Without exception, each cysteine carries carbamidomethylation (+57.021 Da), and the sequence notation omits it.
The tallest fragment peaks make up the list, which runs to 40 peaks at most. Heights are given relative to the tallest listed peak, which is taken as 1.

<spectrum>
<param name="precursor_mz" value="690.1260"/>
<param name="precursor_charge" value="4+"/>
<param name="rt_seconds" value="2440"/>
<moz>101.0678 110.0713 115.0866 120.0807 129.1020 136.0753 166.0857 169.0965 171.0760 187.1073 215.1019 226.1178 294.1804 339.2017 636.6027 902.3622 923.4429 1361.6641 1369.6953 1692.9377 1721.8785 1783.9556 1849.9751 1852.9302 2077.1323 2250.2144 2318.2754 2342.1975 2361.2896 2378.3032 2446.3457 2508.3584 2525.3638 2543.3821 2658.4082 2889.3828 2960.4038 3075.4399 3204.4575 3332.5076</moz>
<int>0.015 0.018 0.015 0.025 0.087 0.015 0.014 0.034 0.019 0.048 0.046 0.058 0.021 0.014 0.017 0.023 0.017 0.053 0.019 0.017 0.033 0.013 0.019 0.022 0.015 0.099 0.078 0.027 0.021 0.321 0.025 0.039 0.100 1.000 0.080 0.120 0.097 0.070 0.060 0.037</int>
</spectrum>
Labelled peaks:
* 166.0857 = y1 +F
* 294.1804 = y2 +K
* 1721.8785 = y14
* 1849.9751 = y15 +K
* 2077.1323 = y17 +KV
* 2318.2754 = y19 +IQ
* 2446.3457 = y20 +Q
* 2543.3821 = y21 +P
* 636.6027 = y21^4
* 2658.4082 = y22 +D
* 215.1019 = b2 +VD
* 2525.3638 = y21-H2O
* 187.1073 = a2
* 226.1178 = internal-PQ
* 339.2017 = internal-PQI
* 120.0807 = imm(F)
Possible sequences:
* VDPQIQKVKSQEREQIKSLNDKF - probable
Modifications: none | Elemental formula: C120H201N35O39 | Error: -2.6 ppm | Intensity explained: 56% | Cleavages seen: 9 of 22 | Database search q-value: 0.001 | Protein: Keratin, type II cytoskeletal 1 (Krt1, P04104) | Residues: 177-199 | Protein's organism: Mus musculus | Measured neutral mass: 2756.475 Da

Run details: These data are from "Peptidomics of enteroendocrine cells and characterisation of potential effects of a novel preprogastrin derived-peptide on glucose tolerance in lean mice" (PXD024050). The specimen is from Mus musculus. The spectra come from peptides that were not subjected to protease digestion. The instrument in this experiment was Q Exactive.